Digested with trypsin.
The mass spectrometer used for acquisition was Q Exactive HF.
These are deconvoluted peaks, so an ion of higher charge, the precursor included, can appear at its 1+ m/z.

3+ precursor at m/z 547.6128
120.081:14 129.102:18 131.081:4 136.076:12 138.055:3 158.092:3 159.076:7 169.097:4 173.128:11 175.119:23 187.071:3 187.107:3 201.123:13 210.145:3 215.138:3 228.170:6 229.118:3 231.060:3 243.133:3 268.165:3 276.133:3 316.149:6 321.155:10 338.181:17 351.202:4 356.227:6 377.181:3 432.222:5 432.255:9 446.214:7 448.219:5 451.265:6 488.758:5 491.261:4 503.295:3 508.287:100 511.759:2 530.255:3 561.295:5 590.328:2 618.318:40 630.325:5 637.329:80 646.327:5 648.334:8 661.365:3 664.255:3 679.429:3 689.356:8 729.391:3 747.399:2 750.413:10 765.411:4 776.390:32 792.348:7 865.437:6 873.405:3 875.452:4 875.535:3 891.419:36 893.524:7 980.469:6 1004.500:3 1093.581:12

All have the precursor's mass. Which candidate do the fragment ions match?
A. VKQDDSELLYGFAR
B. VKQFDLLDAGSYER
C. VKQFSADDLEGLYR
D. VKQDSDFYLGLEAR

The answer is C, VKQFSADDLEGLYR. The number of matched b and y ions is 3 for A, 5 for B, 17 for C and 3 for D.

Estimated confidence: 0.98
Assigned peaks: 175.119: y1; 338.181: y2; 451.265: y3; 508.287: y4; 637.329: y5; 750.413: y6; 865.437: y7; 980.469: y8; 228.170: b2; 356.227: b3; 503.295: b4; 590.328: b5; 661.365: b6; 776.390: b7; 891.419: b8; 446.214: b8++; 1004.500: b9; 158.092: y1-NH3; 321.155: y2-NH3; 491.261: y4-NH3; 873.405: b8-H2O; 131.081: internal SA-CO; 159.076: internal SA; 187.071: internal AD; 201.123: internal DL-CO; 215.138: internal LE-CO; 229.118: internal DL; 231.060: internal DD; 243.133: internal LE; 276.133: internal QF; 120.081: F immonium; 136.076: Y immonium